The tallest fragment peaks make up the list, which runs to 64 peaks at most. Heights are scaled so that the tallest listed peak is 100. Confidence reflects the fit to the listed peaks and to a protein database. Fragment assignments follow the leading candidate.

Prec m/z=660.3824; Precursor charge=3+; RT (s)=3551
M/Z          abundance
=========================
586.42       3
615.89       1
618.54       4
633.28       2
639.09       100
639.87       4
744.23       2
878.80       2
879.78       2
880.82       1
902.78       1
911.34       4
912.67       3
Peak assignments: none
Assignment: (+229.16)-QLFM(+15.99)LK(+229.16)PNQVMR
Certainty: 60%
Alternative assignments: (+229.16)-QLFMLK(+229.16)PNQVM(+15.99)R - 30%
From protein: Protein 4.2 (Epb42, P49222)
Position in protein: 531-542
Observed mass: 1978.125 Da

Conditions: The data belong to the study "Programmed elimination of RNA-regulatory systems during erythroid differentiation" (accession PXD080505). The study covers Homo sapiens and Mus musculus. Sample conditions: material: sorted blood reticulocytes; method: TMT multiplexed, SPS-MS3 with FAIMS; fraction: BPRP fraction 01. The protein sample was treated with trypsin for digestion. Fragmented using CID. Expect fragment mass errors of up to 0.5 m/z.